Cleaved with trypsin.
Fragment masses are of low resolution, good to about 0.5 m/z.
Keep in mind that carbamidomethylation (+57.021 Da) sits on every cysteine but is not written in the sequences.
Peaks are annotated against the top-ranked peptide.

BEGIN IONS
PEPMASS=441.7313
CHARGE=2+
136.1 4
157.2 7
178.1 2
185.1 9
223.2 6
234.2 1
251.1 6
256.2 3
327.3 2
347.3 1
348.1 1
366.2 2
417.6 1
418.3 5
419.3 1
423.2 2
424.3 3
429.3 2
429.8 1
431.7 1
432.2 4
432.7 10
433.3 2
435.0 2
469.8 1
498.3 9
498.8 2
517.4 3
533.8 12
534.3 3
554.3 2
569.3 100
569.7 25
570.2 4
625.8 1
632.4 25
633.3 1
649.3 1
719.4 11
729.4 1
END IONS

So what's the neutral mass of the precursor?
Evaluating 2 × (m/z − 1.00728) gives 881.448 Da.

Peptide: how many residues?
Length: 8 residues.

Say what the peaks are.
347.3 y3, 418.3 y4, 517.4 y5, 632.4 y6, 719.4 y7, 251.1 b2, 366.2 b3, 649.3 b6, 223.2 a2, 432.7 precursor-H2O^2+, 419.3 y4 13C, 633.3 y6 13C

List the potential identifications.
YSDVALSK (confidence 0.99)

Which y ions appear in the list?
y3, y4, y5, y6 and y7.

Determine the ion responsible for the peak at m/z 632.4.
Peak m/z 632.4 -> y6: the last 6 residues (DVALSK), charge 1+.

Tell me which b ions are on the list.
b2, b3 and b6.